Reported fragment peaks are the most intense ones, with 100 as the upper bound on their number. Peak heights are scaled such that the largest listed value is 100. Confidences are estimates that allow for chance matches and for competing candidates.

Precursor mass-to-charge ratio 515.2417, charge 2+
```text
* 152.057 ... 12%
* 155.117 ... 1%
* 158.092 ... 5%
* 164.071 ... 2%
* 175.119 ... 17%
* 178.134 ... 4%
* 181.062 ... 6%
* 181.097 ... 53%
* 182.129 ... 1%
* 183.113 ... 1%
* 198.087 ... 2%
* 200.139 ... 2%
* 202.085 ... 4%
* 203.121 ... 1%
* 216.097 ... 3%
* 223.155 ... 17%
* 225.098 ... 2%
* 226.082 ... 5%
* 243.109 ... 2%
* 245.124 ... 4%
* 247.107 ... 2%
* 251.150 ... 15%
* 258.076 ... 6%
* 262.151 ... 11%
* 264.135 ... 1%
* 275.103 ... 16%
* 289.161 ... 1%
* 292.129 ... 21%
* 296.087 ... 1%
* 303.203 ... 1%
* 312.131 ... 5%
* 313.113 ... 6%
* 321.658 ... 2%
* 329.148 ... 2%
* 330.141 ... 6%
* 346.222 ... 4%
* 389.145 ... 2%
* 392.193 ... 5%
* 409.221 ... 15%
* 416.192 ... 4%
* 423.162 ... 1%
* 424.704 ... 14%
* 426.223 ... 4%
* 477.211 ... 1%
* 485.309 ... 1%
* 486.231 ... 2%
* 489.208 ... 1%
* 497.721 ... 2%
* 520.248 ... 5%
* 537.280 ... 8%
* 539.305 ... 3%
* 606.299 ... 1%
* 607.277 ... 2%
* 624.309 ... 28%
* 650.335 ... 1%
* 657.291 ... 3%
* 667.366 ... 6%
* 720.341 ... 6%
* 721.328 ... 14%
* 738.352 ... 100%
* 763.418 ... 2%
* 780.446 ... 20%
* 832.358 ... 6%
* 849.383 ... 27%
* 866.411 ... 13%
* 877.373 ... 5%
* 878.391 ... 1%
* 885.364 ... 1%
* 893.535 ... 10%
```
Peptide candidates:
1. YQNSQFSR	very high
Modifications: none | Elemental formula: C44H64N14O15 | Calculated mass: 1028.4676 Da | Matched intensity: 60% | Backbone bonds with an ion: 7 of 7 | Protein: Dihydroxy-acid dehydratase, putative (SPO2410, Q5LQS8) | Position in protein: 32-39 | Organism: Ruegeria pomeroyi | Precursor neutral mass: 1028.469 Da
Peak labels:
| m/z | ion |
|---|---|
| 158.092 | y1-NH3 |
| 175.119 | y1 |
| 198.087 | internal-SQ-H2O |
| 216.097 | internal-SQ |
| 243.109 | internal-QN |
| 245.124 | y2-NH3 |
| 262.151 | y2 |
| 264.135 | a2 |
| 275.103 | b2-NH3 |
| 292.129 | b2 |
| 312.131 | internal-QNS-H2O |
| 330.141 | internal-QNS |
| 389.145 | b3-NH3 |
| 392.193 | y3-NH3 |
| 409.221 | y3 |
| 424.704 | y7-H2O++ |
| 477.211 | internal-NSQF |
| 520.248 | y4-NH3 |
| 537.280 | y4 |
| 606.299 | y5-H2O |
| 607.277 | y5-NH3 |
| 624.309 | y5 |
| 720.341 | y6-H2O |
| 721.328 | y6-NH3 |
| 738.352 | y6 |
| 849.383 | y7-NH3 |
| 866.411 | y7 |
Apparently also in the isolation window: HLLQIHNR (2+), giving b2 251.150, y2 289.161, y3 426.223, y4 539.305, y5 667.366, y6 780.446, y7 893.535

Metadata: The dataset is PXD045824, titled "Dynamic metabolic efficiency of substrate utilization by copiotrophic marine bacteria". Species listed for the study: Alteromonas macleodii and Ruegeria pomeroyi DSS-3. Enzyme: trypsin. Mass spectrometer used: Orbitrap Fusion.